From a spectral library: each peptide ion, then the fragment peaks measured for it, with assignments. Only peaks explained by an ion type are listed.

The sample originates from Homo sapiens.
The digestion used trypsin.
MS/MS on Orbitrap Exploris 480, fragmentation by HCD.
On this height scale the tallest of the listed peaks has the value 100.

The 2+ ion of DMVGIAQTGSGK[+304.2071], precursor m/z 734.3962
<pre>
143.118 <25> internal-GI-CO
157.097 <9> internal-VG
171.113 <23> internal-GI
200.103 <17> internal-AQ
203.121 <9> internal-MV-CO
219.080 <96> a2
231.116 <9> internal-MV
242.150 <8> internal-GIA
247.075 <100> b2
270.182 <10> internal-VGI
305.214 <37> cleaved tag
328.133 <12> b3-H2O
346.144 <30> b3
403.164 <59> b4
451.319 <28> y1
508.341 <46> y2
595.374 <24> y3
652.394 <51> y4
753.442 <56> y5
864.475 <13> y6-NH3
952.537 <32> y7
</pre>
Conf.: 99%

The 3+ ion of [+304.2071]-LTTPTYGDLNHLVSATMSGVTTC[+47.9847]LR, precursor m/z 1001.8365
<pre>
110.071 <26> Imm-H
136.076 <5> Imm-Y
158.093 <6> y1-NH3
175.119 <100> y1
271.177 <3> y2-NH3
288.203 <57> y2
305.214 <8> cleaved tag
390.303 <3> a1
418.299 <9> b1
439.197 <5> y3
519.347 <5> b2
534.220 <3> internal-PTYGD
602.384 <4> b3-H2O
620.395 <15> b3
759.400 <11> b11^2
800.483 <2> b5-H2O
815.945 <5> b12^2
818.494 <3> b5
865.472 <3> b13^2
899.984 <3> b14-H2O^2
900.489 <3> b14-H2O^2 13C
981.553 <3> b6
1153.607 <5> b8
1266.688 <4> b9
1380.742 <9> b10
</pre>
Conf.: 90%